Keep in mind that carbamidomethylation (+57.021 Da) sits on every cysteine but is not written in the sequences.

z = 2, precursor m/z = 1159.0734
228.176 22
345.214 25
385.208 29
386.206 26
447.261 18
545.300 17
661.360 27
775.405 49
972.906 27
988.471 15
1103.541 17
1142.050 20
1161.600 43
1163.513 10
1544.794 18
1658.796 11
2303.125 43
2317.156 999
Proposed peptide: LIAAEYNPDLDCHFLVTPTK
Estimated probability: 60%
Measured neutral mass: 2316.132 Da
Fragment matches: 345.214 is y3; 661.360 is b6; 775.405 is b7; 2317.156 is p

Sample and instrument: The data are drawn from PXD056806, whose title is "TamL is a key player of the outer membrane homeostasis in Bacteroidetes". The biological source of the sample is Flavobacterium johnsoniae. The sample: medium: CYE medium. Peptides were produced with trypsin as the protease. Acquired on timsTOF Pro.